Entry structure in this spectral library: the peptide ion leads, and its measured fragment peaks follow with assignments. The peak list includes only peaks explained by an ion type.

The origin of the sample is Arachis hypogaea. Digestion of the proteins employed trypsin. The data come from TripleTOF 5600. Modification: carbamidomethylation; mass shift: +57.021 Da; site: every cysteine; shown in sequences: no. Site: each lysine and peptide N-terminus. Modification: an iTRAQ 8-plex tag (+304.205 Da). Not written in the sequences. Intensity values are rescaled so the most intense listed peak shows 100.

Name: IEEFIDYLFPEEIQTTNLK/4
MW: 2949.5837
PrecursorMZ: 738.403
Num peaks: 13
136.074 100 imm. Y
451.319 74 y1
547.350 70 b2
564.409 23 y2
676.391 96 b3
678.444 29 y3
779.497 22 y4
823.441 100 b4
880.540 34 y5
991.581 19 y6-NH3
1051.570 55 b6
1121.668 22 y7
1214.646 30 b7
Certainty: very high

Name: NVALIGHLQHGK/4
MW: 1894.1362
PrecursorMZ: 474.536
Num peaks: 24
110.070 33 imm. H
308.171 22 internal IGH
379.209 5 internal HLQ
391.255 8 a1
419.252 100 b1
421.258 9 internal LIGH
490.335 20 a2
508.333 29 y2
518.323 66 b2
532.302 3 y7-NH3^2+
540.812 5 y7^2+
541.309 6 y7^2+ isotope
561.363 8 a3
572.339 3 b3-NH3
589.360 39 b3
645.395 20 y3
689.418 6 y10^2+
702.432 9 b4
756.444 7 y4-NH3
773.469 3 y4
886.542 7 y5
1009.618 3 b7
1193.714 9 y8
1306.812 9 y9
Certainty: high